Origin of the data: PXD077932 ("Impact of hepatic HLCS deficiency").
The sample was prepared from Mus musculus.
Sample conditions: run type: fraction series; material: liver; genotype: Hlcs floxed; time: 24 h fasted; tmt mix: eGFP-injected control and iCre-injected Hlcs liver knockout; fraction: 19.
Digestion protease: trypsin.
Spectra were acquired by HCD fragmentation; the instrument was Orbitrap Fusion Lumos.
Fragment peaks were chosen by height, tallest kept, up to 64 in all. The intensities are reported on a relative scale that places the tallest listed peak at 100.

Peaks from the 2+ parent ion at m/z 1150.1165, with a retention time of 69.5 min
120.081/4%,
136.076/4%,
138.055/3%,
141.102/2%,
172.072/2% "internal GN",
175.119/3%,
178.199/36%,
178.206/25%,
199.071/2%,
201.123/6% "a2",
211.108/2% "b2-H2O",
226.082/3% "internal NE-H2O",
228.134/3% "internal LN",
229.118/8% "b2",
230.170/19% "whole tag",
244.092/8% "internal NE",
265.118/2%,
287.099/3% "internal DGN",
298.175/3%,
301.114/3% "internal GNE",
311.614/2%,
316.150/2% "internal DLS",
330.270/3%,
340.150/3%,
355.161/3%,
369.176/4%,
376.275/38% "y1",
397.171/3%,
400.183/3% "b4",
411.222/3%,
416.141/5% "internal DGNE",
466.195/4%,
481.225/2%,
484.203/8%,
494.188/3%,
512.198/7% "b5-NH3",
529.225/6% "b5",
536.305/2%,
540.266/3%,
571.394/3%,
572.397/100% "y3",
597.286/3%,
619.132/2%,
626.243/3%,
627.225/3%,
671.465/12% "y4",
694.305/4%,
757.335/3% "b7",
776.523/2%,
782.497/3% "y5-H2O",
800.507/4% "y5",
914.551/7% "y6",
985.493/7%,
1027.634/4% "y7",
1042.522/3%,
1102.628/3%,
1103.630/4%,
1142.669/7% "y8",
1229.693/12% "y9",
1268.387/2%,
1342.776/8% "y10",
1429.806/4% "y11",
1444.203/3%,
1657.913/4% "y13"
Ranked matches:
  LDGNELDLSLSDLNEVPVK(tmt) (confident)
Chemical formula: C97[13C]4H168N23[15N]O36; Error: +1.2 ppm; Explained intensity: 63%; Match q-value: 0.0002; Protein match: Leucine-rich repeat-containing protein 59 (Lrrc59, Q922Q8); Species: Mus musculus; Precursor neutral mass: 2298.218 Da; Residues the ladder does not order: L1-D2, G3-N4, P17-V18